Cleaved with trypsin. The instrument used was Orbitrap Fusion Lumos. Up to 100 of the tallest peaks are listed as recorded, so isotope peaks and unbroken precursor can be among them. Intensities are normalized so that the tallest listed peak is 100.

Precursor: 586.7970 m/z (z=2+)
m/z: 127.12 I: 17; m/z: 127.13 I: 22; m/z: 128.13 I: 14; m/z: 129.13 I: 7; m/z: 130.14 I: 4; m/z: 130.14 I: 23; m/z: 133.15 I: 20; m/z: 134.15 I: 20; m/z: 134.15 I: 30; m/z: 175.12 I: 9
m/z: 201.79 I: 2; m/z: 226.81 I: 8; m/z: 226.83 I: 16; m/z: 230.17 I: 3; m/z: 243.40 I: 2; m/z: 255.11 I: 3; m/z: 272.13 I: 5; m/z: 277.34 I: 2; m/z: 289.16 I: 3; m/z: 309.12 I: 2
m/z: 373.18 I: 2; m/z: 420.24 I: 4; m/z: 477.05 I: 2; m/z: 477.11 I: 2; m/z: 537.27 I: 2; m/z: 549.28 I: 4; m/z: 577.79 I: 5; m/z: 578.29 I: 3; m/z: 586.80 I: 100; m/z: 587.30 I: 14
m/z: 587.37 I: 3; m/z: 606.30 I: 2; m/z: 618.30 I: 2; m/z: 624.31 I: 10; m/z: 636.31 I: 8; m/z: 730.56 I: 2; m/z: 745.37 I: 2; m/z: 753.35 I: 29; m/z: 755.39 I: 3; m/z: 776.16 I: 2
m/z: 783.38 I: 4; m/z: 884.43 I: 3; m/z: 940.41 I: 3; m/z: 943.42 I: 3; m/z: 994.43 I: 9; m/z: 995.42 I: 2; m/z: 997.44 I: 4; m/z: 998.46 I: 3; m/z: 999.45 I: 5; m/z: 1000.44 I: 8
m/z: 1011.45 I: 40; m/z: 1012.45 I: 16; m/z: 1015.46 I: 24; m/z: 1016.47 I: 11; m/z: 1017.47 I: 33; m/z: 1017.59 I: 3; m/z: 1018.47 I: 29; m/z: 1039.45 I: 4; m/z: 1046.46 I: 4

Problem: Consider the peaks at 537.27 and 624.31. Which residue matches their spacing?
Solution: gap=87.04; residue=serine (S); residue mass=87.03

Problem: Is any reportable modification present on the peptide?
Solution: Yes - a TMTpro tag on the N-terminus.

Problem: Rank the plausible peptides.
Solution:
  (+304.21)-DESFTNR - firm

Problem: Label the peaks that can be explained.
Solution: 175.12 y1, 289.16 y2, 537.27 y4, 624.31 y5, 753.35 y6, 420.24 b1, 549.28 b2, 636.31 b3, 783.38 b4, 884.43 b5, 272.13 y2-NH3, 373.18 y3-NH3, 606.30 y5-H2O, 618.30 b3-H2O, 755.39 a4, 577.79 precursor-H2O(2+), 586.80 precursor(2+), 127.12 reporter ion, 127.13 reporter ion, 128.13 reporter ion, 129.13 reporter ion, 130.14 reporter ion, 130.14 reporter ion, 133.15 reporter ion, 134.15 reporter ion, 134.15 reporter ion, 587.30 precursor(2+) 13C

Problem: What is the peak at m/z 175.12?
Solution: The peak at m/z 175.12 comes from y1, that is, the last residue (R), charge 1+.